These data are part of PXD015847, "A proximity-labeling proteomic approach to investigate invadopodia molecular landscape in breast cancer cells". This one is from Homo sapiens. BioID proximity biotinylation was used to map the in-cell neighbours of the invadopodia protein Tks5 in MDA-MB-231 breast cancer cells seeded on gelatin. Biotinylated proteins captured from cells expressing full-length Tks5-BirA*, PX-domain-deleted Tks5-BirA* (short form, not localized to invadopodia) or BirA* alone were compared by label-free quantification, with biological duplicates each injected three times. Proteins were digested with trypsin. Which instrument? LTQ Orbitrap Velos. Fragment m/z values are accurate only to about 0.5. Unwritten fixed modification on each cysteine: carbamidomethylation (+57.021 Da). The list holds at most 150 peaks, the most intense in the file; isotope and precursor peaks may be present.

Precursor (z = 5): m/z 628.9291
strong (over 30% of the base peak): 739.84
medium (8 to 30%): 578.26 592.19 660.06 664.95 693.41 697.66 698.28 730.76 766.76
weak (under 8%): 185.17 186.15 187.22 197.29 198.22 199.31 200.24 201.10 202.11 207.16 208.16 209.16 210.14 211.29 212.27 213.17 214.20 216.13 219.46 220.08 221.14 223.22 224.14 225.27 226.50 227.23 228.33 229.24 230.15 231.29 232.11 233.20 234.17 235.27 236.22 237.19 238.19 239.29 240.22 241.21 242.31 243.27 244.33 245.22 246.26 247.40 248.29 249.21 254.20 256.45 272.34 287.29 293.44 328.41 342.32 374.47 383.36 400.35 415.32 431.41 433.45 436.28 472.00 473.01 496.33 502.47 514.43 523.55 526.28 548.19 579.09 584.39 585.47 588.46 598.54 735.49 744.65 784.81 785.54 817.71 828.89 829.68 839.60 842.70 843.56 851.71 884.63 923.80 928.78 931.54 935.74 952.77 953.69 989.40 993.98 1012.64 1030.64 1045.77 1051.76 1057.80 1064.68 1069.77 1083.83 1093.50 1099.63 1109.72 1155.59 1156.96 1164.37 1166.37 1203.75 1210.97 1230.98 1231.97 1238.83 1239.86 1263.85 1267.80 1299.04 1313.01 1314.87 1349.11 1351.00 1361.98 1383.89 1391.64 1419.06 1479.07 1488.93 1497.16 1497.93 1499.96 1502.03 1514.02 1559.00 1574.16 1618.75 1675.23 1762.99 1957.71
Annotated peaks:
739.84 b14-H2O 2+
697.66 y18 3+
660.06 y17 3+
693.41 b6-H2O
730.76 y19 3+
578.26 y10 2+
766.76 y13 2+
952.77 b9
989.40 y17 2+
526.28 b10 2+
1051.76 b10
839.60 b8
851.71 y15 2+
953.69 b9 isotope
Top hit: GEWIKPGAIVIDCGINYVPDDKKPN[Deamidated]GRK
Match confidence: long shot, 35%
Competing matches: none
Measured neutral mass: 3139.609 Da